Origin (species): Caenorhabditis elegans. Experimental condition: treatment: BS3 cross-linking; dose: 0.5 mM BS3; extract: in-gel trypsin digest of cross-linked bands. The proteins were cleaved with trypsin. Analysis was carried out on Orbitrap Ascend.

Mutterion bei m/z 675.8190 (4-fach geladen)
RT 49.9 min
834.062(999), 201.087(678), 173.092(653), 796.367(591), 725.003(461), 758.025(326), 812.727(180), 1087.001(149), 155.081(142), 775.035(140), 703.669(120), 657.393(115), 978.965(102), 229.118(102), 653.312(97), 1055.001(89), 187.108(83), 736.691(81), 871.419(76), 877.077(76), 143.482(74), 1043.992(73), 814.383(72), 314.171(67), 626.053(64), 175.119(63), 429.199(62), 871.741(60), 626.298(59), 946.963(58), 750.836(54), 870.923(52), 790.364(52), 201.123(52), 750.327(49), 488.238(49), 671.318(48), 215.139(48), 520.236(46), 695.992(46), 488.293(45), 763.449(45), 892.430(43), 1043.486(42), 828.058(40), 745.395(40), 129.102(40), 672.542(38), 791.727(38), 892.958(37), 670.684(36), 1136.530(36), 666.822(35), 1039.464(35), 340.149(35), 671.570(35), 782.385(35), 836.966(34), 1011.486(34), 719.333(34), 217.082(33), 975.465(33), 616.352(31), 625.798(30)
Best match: AELDVSESELKDMTIM(ox)M(ox)EQGQKR, near certain
Chemical formula: C109H186N30O43S3
Monoisotopic mass: 2699.2452 Da
Matched intensity: 78%
Backbone bonds with an ion: 15 of 22
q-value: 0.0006
Neutral mass: 2699.247 Da
Interpreted peaks:
834.062(999) <y21+++>, 201.087(678) <b2+>, 173.092(653) <a2+>, 796.367(591) <y20+++>, 725.003(461) <y18+++>, 758.025(326) <y19+++>, 812.727(180) <none>, 1087.001(149) <y18++>, 155.081(142) <none>, 775.035(140) <none>, 703.669(120) <none>, 657.393(115) <none>, 978.965(102) <y16++>, 229.118(102) <int. LD>, 653.312(97) <none>, 1055.001(89) <y18-CH4SO++>, 187.108(83) <int. VS>, 736.691(81) <none>, 871.419(76) <y14++ 13C>, 877.077(76) <y22+++>, 143.482(74) <none>, 1043.992(73) <y17++ 13C>, 814.383(72) <y13++>, 314.171(67) <b3+>, 626.053(64) <y21++++ 13C>, 175.119(63) <y1+>, 429.199(62) <b4+>, 871.741(60) <none>, 626.298(59) <none>, 946.963(58) <y16-CH4SO++>, 750.836(54) <none>, 870.923(52) <y14++>, 790.364(52) <none>, 201.123(52) <int. LD-CO>, 750.327(49) <none>, 488.238(49) <y8-CH4SO++>, 671.318(48) <p-H2O++++>, 215.139(48) <int. TI>, 520.236(46) <y8++>, 695.992(46) <y17+++>, 488.293(45) <y4+>, 763.449(45) <none>, 892.430(43) <y7+>, 1043.486(42) <y17++>, 828.058(40) <none>, 745.395(40) <y6+>, 129.102(40) <none>, 672.542(38) <none>, 791.727(38) <none>, 892.958(37) <none>, 670.684(36) <none>, 1136.530(36) <y19++>, 666.822(35) <none>, 1039.464(35) <y8+>, 340.149(35) <none>, 671.570(35) <p-H2O++++ 13C>, 782.385(35) <y13-CH4SO++>, 836.966(34) <none>, 1011.486(34) <y17-CH4SO++>, 719.333(34) <none>, 217.082(33) <int. SE>, 975.465(33) <y8-CH4SO+>, 616.352(31) <y5+>, 625.798(30) <y21++++>